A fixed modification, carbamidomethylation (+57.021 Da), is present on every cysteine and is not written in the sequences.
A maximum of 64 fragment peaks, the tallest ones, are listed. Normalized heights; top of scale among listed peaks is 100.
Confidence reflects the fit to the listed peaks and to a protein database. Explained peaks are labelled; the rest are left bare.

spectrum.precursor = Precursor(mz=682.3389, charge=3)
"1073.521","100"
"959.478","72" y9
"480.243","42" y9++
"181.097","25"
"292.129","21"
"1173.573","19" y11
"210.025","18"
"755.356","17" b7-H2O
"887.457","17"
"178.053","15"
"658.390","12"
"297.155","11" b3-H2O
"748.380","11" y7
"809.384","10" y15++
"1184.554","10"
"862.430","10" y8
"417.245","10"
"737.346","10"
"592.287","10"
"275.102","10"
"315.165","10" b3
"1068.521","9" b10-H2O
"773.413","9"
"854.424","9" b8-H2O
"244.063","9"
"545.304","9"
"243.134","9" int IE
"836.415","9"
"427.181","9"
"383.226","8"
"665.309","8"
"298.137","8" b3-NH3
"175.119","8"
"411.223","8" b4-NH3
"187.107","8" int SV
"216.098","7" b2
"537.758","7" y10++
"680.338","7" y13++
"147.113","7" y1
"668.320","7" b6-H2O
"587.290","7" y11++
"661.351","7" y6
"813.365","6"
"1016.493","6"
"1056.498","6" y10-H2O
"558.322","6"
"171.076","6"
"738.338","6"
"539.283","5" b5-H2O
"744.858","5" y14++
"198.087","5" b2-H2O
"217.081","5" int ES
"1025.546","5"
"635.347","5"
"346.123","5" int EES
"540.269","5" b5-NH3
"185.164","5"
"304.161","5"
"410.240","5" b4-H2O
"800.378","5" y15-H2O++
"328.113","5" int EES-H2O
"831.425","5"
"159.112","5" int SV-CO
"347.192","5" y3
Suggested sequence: QSVIEESVVDPNSGEKAEK (99%)
Mods: none
Precursor error: -0.6 ppm
Backbone bonds with an ion: 13 of 18
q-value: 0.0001

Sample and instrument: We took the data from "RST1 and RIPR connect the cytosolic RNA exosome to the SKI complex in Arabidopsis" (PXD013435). The sample analysed here came from Arabidopsis thaliana. Conditions of this sample: strain: Col-0; material: flower buds. For digestion, trypsin was used. What were the spectra measured on? Q Exactive.